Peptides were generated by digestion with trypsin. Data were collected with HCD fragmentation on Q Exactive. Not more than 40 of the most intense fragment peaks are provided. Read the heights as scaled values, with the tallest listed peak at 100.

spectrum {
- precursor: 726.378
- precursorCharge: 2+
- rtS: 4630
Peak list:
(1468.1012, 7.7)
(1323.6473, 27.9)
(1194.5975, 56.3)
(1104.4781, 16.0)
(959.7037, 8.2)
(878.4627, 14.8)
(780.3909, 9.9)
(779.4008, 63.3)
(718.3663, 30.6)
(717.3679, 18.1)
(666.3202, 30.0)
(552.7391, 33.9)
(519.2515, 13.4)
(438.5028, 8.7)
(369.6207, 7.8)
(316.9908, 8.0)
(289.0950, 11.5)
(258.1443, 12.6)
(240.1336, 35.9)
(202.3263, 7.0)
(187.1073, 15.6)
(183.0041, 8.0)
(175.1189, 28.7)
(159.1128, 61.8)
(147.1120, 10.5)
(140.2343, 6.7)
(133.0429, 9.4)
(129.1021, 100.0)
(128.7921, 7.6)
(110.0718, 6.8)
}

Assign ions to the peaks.
| m/z | ion |
|---|---|
| 175.1189 | y1 |
| 240.1336 | b2-18 |
| 258.1443 | b2 |
| 519.2515 | y4 |
| 666.3202 | y5 |
| 717.3679 | p-18^2 |
| 779.4008 | y6 |
| 878.4627 | y7 |
| 1194.5975 | y10 |
| 1323.6473 | y11 |

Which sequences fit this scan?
{"KETNTVIFNTER": 0.99}

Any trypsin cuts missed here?
The missed-cleavage count is 1, with no cut after K1.

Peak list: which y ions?
y1, y4, y5, y6, y7, y10 and y11.

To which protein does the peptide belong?
alpha-glucosidase (TRIADDRAFT_10696, B3RWC1, Trichoplax adhaerens), residues 96 to 107.